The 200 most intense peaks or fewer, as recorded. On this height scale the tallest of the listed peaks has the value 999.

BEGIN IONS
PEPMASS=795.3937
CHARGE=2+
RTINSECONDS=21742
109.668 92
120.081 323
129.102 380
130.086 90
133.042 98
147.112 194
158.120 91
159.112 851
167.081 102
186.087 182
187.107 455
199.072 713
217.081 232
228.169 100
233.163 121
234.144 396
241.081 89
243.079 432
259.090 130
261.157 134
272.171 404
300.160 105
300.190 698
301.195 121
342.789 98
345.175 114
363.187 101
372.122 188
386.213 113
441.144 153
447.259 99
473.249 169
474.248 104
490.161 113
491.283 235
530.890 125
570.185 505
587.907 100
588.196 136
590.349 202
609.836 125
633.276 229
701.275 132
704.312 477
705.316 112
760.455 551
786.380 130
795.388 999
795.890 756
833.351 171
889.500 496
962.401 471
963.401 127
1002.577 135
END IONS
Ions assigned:
y1+	147.112
y2+	234.144
y3+	363.187
y4+	491.283
y5+	590.349
y7+	760.455
y8+	889.500
y9+	1002.577
y11++	609.836
b2+	243.079
b3+	372.122
b5+	588.196
b6+	701.275
y1-H2O+	129.102
y1-NH3+	130.086
y3-H2O+	345.175
b4-H2O+	441.144
b5-H2O+	570.185
prec-H2O++	786.380
prec++	795.388
prec++ 13C	795.890
Putative peptide: (-17.03)-QMESEIEGIVKESK
Estimated confidence: 99%
Calculated monoisotopic mass: 1588.7654 Da
Intensity explained: 46%
Backbone bonds with an ion: 10 of 13
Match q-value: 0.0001

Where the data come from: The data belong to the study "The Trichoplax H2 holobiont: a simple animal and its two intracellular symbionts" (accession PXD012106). Sample species: Trichoplax sp. H2. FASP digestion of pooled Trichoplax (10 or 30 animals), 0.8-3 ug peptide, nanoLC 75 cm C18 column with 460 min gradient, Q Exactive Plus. Recorded for this sample: material: whole animals. Proteolysis was carried out with trypsin. Fragmentation was done with HCD.